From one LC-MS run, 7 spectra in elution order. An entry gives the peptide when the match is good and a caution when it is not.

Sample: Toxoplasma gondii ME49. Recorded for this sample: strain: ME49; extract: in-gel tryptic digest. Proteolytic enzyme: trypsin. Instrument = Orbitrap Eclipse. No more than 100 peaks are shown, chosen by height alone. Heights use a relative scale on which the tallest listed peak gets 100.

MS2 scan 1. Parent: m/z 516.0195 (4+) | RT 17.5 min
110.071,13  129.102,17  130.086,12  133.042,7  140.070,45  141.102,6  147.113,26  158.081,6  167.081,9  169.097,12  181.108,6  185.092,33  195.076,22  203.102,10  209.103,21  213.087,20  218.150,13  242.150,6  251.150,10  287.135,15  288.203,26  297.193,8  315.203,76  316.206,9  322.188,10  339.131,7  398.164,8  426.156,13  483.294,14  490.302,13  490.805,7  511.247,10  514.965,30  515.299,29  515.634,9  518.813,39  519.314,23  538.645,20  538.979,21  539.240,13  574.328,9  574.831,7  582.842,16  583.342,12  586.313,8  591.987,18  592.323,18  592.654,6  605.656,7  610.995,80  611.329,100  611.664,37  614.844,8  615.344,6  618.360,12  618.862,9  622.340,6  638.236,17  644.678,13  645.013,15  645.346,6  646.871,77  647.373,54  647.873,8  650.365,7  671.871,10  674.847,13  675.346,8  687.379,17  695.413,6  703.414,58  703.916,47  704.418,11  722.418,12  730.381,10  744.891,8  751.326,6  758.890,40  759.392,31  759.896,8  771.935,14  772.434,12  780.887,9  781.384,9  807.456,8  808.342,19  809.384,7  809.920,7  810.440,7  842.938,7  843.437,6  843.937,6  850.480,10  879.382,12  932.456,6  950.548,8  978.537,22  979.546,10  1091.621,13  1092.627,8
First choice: ETGC(cam)AHLGAQGPK(me3)AASPAPAK, probability 80%
Measured neutral mass: 2060.049 Da
Fragment ions: 147.113 [y1], 218.150 [y2], 315.203 [y3], 483.294 [y5], 242.150 [y5++], 490.302 [y10++], 518.813 [y11++], 582.842 [y12++], 618.360 [y13++], 646.871 [y14++], 703.414 [y15++], 807.456 [y17++], 538.645 [y17+++], 591.987 [y18+++], 610.995 [y19+++], 644.678 [y20+++], 129.102 [y1-H2O], 130.086 [y1-NH3], 297.193 [y3-H2O], 574.328 [y12-NH3++], 213.087 [b2-H2O], 638.236 [b6-H2O], 751.326 [b7-H2O], 808.342 [b8-H2O], 879.382 [b9-H2O], 780.887 [b16-H2O++], 203.102 [a2], 141.102 [int(PA-CO)], 167.081 [int(SP-H2O)], 169.097 [int(PA)], 181.108 [int(AH-CO)], 185.092 [int(SP)], 209.103 [int(AH)], 251.150 [int(HL)], 322.188 [int(AHL)], 426.156 [int(GC(cam)AH)], 110.071 [immonium H], 133.042 [immonium C(cam)], 316.206 [y3 isotope], 490.805 [y10++ isotope], 519.314 [y11++ isotope], 538.979 [y17+++ isotope], 574.831 [y12-NH3++ isotope], 583.342 [y12++ isotope], 592.323 [y18+++ isotope], 592.654 [y18+++ 2nd isotope], 611.329 [y19+++ isotope], 611.664 [y19+++ 2nd isotope], 618.862 [y13++ isotope], 645.013 [y20+++ isotope], 645.346 [y20+++ 2nd isotope], 647.373 [y14++ isotope], 647.873 [y14++ 2nd isotope], 703.916 [y15++ isotope], 704.418 [y15++ 2nd isotope], 781.384 [b16-H2O++ isotope]

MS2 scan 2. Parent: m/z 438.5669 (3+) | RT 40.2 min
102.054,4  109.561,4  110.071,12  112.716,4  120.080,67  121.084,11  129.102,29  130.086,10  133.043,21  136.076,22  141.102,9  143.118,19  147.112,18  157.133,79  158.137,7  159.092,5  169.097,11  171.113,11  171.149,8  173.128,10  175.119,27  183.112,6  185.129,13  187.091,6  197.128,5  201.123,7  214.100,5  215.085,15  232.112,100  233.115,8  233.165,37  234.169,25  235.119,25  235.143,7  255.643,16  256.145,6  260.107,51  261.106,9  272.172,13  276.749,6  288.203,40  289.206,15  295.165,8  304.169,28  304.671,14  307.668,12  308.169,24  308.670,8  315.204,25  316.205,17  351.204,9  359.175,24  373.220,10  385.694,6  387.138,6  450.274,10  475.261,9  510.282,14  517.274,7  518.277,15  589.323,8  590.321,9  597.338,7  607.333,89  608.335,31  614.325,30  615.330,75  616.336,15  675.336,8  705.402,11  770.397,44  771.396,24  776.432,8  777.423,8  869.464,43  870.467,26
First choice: AIC(cam)VVYPHTPR isolated at M+1, probability 99%
Mods: carbamidomethylation on C3
Molecular formula: C59H93N17O15S
Measured neutral mass: 1312.679 Da (M+1 peak)
Fragment ions: 175.119 [y1], 272.172 [y2], 373.220 [y3], 510.282 [y4], 255.643 [y4++], 607.333 [y5], 304.169 [y5++], 770.397 [y6], 869.464 [y7], 185.129 [b2], 589.323 [y5-H2O], 295.165 [y5-H2O++], 157.133 [a2], 359.175 [int(C(cam)VV)], 110.071 [immonium H], 133.043 [immonium C(cam)], 136.076 [immonium Y], 158.137 [a2 isotope], 256.145 [y4++ isotope], 304.671 [y5++ isotope], 590.321 [y5-H2O isotope], 608.335 [y5 isotope], 771.396 [y6 isotope], 870.467 [y7 isotope]

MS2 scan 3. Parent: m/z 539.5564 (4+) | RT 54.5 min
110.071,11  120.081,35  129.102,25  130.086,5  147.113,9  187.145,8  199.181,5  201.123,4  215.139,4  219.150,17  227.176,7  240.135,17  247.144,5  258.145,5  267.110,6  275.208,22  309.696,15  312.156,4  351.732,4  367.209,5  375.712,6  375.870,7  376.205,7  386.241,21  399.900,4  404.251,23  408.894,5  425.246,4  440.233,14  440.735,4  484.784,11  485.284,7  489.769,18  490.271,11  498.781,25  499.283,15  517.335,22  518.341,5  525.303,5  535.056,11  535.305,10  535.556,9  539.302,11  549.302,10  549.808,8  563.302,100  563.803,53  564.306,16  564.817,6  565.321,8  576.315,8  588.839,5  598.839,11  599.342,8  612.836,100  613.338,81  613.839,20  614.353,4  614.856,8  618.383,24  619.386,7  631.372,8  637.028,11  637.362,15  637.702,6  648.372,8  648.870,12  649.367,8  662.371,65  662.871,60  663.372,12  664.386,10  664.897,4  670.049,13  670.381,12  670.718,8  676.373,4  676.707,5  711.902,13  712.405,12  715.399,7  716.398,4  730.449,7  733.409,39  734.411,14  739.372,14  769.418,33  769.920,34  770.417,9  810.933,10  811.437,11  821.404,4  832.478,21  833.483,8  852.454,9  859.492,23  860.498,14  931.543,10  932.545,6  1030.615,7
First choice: FVDK(me3)VVEHEVVVDTIEKK, probability 85%
Mods: trimethylation on K4
Molecular formula: C99H163N23O30
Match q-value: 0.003
Measured neutral mass: 2154.196 Da
Fragment ions: 147.113 [y1], 275.208 [y2], 404.251 [y3], 517.335 [y4], 618.383 [y5], 309.696 [y5++], 733.409 [y6], 367.209 [y6++], 832.478 [y7], 931.543 [y8], 1030.615 [y9], 637.028 [y16+++], 670.049 [y17+++], 247.144 [b2], 730.449 [b6], 859.492 [b7], 498.781 [b8++], 563.302 [b9++], 375.870 [b9+++], 612.836 [b10++], 408.894 [b10+++], 662.371 [b11++], 711.902 [b12++], 769.418 [b13++], 129.102 [y1-H2O], 130.086 [y1-NH3], 386.241 [y3-H2O], 715.399 [y6-H2O], 258.145 [b4-NH3++], 614.353 [b5-NH3], 810.933 [b14-H2O++], 811.437 [b14-NH3++], 219.150 [a2], 535.056 [precursor-H2O++++], 535.305 [precursor-NH3++++], 187.145 [int(TI-CO)], 215.139 [int(TI)], 267.110 [int(EH)], 110.071 [immonium H], 120.081 [immonium F], 376.205 [b9+++ isotope], 499.283 [b8++ isotope], 518.341 [y4 isotope], 535.556 [precursor-NH3++++ isotope], 563.803 [b9++ isotope], 564.306 [b9++ 2nd isotope], 613.338 [b10++ isotope], 613.839 [b10++ 2nd isotope], 619.386 [y5 isotope], 637.362 [y16+++ isotope], 637.702 [y16+++ 2nd isotope], 662.871 [b11++ isotope], 663.372 [b11++ 2nd isotope], 670.381 [y17+++ isotope], 670.718 [y17+++ 2nd isotope], 712.405 [b12++ isotope], 716.398 [y6-H2O isotope], 734.411 [y6 isotope], 769.920 [b13++ isotope], 770.417 [b13++ 2nd isotope], 833.483 [y7 isotope], 860.498 [b7 isotope], 932.545 [y8 isotope]

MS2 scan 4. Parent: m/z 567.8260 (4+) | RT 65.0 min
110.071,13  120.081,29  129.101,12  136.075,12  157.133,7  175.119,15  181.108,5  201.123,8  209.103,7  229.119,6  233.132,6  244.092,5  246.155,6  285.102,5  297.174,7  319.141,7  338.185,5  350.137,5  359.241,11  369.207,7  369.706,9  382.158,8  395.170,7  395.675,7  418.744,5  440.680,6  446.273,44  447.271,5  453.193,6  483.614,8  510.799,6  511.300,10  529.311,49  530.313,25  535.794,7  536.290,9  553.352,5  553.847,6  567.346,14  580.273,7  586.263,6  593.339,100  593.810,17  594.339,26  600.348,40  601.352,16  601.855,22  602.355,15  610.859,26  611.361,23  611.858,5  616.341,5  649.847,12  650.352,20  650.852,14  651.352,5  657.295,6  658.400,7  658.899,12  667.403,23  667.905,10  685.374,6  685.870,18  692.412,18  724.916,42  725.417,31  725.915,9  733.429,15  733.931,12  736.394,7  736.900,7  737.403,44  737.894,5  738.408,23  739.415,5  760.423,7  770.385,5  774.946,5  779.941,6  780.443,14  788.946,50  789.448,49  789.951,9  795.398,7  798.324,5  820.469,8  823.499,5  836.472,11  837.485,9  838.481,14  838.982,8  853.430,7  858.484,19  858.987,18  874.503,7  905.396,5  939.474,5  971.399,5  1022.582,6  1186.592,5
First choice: VKNIK(me3)HSGNLSLDQVFSIAR, probability 60%; or VK(me3)NIKHSGNLSLDQVFSIAR, probability 20%
The fragments leave the site open.
Measured neutral mass: 2267.275 Da
Fragment ions (best match): 175.119 [y1], 246.155 [y2], 359.241 [y3], 446.273 [y4], 593.339 [y5], 297.174 [y5++], 692.412 [y6], 820.469 [y7], 510.799 [b9++], 610.859 [b11++], 667.403 [b12++], 724.916 [b13++], 483.614 [b13+++], 788.946 [b14++], 838.481 [b15++], 616.341 [y11-NH3++], 601.855 [b11-H2O++], 658.400 [b12-H2O++], 779.941 [b14-H2O++], 201.123 [int(LS)], 229.119 [int(LD)], 244.092 [int(DQ)], 110.071 [immonium H], 120.081 [immonium F], 594.339 [y5 isotope], 602.355 [b11-H2O++ isotope], 611.361 [b11++ isotope], 611.858 [b11++ 2nd isotope], 667.905 [b12++ isotope], 725.417 [b13++ isotope], 725.915 [b13++ 2nd isotope], 789.448 [b14++ isotope], 789.951 [b14++ 2nd isotope], 838.982 [b15++ isotope]

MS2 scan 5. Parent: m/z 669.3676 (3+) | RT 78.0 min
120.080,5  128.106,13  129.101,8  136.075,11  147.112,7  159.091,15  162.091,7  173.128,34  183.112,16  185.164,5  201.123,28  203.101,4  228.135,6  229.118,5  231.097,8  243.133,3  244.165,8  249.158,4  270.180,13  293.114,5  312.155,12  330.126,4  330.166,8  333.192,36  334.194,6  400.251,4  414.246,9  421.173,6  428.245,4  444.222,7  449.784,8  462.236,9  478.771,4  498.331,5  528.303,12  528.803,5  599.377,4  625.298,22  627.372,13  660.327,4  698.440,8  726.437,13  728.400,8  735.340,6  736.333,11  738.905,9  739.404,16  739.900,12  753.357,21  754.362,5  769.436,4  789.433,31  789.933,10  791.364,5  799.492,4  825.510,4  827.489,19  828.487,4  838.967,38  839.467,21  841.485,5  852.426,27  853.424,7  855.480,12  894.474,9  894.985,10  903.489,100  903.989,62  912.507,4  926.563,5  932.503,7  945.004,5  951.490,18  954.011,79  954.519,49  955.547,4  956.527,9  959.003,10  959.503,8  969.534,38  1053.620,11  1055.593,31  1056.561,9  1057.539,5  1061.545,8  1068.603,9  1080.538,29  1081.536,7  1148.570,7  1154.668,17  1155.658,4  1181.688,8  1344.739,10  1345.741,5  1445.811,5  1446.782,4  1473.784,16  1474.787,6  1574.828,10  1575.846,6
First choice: VTEVVK(me3)EVEVVQYEWK, probability 85%
Mods: trimethylation on K6
Molecular formula: C94H148N20O28
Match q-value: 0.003
Measured neutral mass: 2005.081 Da
Fragment ions: 147.112 [y1], 333.192 [y2], 462.236 [y3], 625.298 [y4], 753.357 [y5], 852.426 [y6], 951.490 [y7], 1080.538 [y8], 789.433 [y12++], 838.967 [y13++], 903.489 [y14++], 954.011 [y15++], 201.123 [b2], 330.166 [b3], 528.303 [b5], 698.440 [b6], 827.489 [b7], 414.246 [b7++], 926.563 [b8], 1055.593 [b9], 1154.668 [b10], 627.372 [b11++], 129.101 [y1-H2O], 444.222 [y3-H2O], 735.340 [y5-H2O], 736.333 [y5-NH3], 945.004 [y15-H2O++], 183.112 [b2-H2O], 312.155 [b3-H2O], 173.128 [a2], 799.492 [a7], 203.101 [int(TE-CO)], 228.135 [int(VQ)], 229.118 [int(EV)], 231.097 [int(TE)], 293.114 [int(YE)], 421.173 [int(QYE)], 498.331 [int(EVVK(me3))], 136.075 [immonium Y], 159.091 [immonium W], 334.194 [y2 isotope], 754.362 [y5 isotope], 789.933 [y12++ isotope], 828.487 [b7 isotope], 839.467 [y13++ isotope], 853.424 [y6 isotope], 903.989 [y14++ isotope], 954.519 [y15++ isotope], 1081.536 [y8 isotope]

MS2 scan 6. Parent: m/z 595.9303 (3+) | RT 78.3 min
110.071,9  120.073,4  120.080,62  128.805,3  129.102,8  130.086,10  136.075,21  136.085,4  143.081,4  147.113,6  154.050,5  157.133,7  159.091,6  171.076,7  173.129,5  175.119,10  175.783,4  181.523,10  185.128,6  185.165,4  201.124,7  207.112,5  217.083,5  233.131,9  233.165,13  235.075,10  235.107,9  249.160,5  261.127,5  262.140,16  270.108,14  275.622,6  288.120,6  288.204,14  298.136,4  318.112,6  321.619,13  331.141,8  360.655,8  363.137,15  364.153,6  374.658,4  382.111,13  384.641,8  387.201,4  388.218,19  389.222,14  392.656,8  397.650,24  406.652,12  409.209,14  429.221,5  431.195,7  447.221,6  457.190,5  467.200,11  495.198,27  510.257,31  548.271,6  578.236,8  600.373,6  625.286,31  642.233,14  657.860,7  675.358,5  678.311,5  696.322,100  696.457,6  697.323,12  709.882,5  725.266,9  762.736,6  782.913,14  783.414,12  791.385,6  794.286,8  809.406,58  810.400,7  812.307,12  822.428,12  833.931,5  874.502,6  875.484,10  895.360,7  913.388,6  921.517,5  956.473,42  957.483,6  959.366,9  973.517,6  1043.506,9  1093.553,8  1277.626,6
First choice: SMM(diox)IM(ox)TSFIADTFDK, probability 60%; or SM(diox)MIM(ox)TSFIADTFDK, probability 25%
The fragments leave the site open.
Measured neutral mass: 1784.769 Da
Fragment ions (best match): 147.113 [y1], 262.140 [y2], 409.209 [y3], 510.257 [y4], 625.286 [y5], 696.322 [y6], 809.406 [y7], 956.473 [y8], 1043.506 [y9], 382.111 [b3], 495.198 [b4], 642.233 [b5], 129.102 [y1-H2O], 130.086 [y1-NH3], 678.311 [y6-H2O], 578.236 [b5-CH4SO], 725.266 [b6-H2O], 812.307 [b7-H2O], 913.388 [b8-CH4SO], 959.366 [b8-H2O], 467.200 [a4], 157.133 [int(IA-CO)], 185.128 [int(IA)], 207.112 [int(SF-CO)], 217.083 [int(DT)], 233.131 [int(IM(ox)-CO)], 235.107 [int(SF)], 261.127 [int(IM(ox))], 270.108 [int(ADT-H2O)], 288.120 [int(ADT)], 364.153 [int(DTF)], 120.080 [immonium F], 697.323 [y6 isotope], 957.483 [y8 isotope]

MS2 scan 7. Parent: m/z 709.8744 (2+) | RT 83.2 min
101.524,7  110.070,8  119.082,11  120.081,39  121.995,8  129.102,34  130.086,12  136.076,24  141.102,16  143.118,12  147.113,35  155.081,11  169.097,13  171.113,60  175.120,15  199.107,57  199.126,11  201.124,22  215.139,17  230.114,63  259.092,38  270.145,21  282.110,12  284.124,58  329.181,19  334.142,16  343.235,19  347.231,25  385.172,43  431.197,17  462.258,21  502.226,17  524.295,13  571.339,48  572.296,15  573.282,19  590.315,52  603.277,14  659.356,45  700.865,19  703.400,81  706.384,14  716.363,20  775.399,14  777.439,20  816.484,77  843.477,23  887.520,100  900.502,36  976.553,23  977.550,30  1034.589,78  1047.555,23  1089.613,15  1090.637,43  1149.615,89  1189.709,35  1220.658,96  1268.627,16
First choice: TPADFALIQDSLK, probability 90%
Mods: none
Molecular formula: C64H103N15O21
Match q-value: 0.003
Measured neutral mass: 1417.734 Da
Fragment ions: 147.113 [y1], 347.231 [y3], 462.258 [y4], 590.315 [y5], 703.400 [y6], 816.484 [y7], 887.520 [y8], 1034.589 [y9], 1149.615 [y10], 1220.658 [y11], 659.356 [y12++], 199.107 [b2], 270.145 [b3], 385.172 [b4], 603.277 [b6], 716.363 [b7], 129.102 [y1-H2O], 130.086 [y1-NH3], 573.282 [y5-NH3], 171.113 [a2], 141.102 [int(PA-CO)], 169.097 [int(PA)], 201.124 [int(SL)], 284.124 [int(PAD)], 334.142 [int(ADF)], 120.081 [immonium F]